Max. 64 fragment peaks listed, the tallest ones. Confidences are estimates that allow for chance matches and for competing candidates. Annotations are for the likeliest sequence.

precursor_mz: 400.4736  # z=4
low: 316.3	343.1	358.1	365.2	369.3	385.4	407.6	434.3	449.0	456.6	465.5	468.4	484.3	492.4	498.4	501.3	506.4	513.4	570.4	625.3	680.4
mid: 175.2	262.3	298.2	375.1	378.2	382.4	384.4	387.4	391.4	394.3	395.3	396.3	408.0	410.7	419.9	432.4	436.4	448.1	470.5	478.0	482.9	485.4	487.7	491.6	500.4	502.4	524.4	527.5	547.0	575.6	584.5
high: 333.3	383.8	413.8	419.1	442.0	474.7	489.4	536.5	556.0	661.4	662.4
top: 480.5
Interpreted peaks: 175.2 (y(1)); 262.3 (y(2)); 333.3 (y(3)); 432.4 (y(4)); 489.4 (y(5)); 474.7 (y(9)(2+)); 383.8 (b(6)(2+)); 556.0 (b(9)(2+)); 584.5 (b(10)(2+)); 316.3 (y(3)-NH3)
Peptide: QIRRPDESKGVASR
Confidence in the match: confident
Modifications: none
Formula: C65H115N25O22
Calculated monoisotopic mass: 1597.8649 Da
Intensity explained: 22%
Backbone bonds with an ion: 7 of 13
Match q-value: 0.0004
Protein: Gephyrin isoform X1 (GPHN, A0ABM5F9V6)
Precursor neutral mass: 1597.865 Da
Stretches of unproven order: Q1-P5, E7-K9

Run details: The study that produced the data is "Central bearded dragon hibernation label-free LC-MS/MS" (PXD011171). The material is from Pogona vitticeps. Enzyme used for proteolysis: trypsin. Acquisition was done on Orbitrap Fusion Lumos. Fragment tolerance: 0.5 m/z.